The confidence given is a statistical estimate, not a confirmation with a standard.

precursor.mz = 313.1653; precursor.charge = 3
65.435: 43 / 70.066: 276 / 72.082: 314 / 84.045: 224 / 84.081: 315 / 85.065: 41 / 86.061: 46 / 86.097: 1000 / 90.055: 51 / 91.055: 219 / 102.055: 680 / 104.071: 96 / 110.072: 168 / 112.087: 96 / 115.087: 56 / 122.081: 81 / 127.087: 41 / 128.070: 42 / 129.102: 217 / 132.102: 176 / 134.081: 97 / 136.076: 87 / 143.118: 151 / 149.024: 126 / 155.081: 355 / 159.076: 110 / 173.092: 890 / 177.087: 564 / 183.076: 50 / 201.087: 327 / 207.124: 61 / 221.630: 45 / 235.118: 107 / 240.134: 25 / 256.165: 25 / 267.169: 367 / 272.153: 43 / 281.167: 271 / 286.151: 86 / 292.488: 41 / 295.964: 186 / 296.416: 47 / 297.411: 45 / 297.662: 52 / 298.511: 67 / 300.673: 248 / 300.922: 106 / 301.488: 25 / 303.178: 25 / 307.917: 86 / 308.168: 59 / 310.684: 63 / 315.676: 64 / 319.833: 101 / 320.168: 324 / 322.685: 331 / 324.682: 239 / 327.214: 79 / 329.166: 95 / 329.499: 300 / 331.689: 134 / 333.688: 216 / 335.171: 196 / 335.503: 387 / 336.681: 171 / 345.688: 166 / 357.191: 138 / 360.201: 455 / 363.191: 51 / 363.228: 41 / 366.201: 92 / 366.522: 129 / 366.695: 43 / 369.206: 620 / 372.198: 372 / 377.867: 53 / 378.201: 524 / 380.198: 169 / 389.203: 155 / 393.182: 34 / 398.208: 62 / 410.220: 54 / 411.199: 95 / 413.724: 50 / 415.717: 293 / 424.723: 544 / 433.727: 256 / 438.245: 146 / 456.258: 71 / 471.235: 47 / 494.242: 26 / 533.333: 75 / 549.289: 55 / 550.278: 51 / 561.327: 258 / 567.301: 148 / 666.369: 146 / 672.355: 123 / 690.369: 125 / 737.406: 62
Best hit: AEAVRPHSA
Confidence: 0.99
Chemical formula: C39H64N14O13; Monoisotopic mass: 936.4777 Da; Precursor mass error: -3.9 ppm; Explained intensity: 43%; Source protein: Metal transporter CNNM3 (CNNM3, Q8NE01); Position in protein: 107-115; Species: Homo sapiens; Observed mass: 936.474 Da
Peak assignments:
  173.092 a2
  102.055 imm E
  369.206 y7^2
  177.087 y2
  424.723 b8^2
  360.201 y7-18^2
  372.198 b7-18^2
  201.087 b2
  72.082 imm V
  415.717 b8-18^2
  70.066 imm P
  433.727 y8^2
  324.682 y6-18^2
  84.045 imm E-18
  333.688 y6^2
  110.072 imm H
  567.301 y5
  666.369 y6
  159.076 y2-18
  112.087 imm R-17
  411.199 y4
  327.214 internal-AVR
  456.258 internal-EAVR
  737.406 y7
  549.289 y5-18
  90.055 y1
  550.278 y5-17
  183.076 b2-18

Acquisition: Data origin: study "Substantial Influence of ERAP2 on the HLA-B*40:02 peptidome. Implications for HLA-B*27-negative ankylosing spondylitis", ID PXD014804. Material from Homo sapiens was analysed. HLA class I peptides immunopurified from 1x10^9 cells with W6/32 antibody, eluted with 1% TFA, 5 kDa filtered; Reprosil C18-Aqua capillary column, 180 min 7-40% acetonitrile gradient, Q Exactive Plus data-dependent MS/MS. Experimental condition: strain: HMy2.C1R transfected with HLA-B*40:02; material: B lymphoblastoid cells; extract: HLA class I-bound peptides (W6/32 immunoaffinity, acid elution). Undigested sample; no protease applied. The experiment used HCD for fragmentation.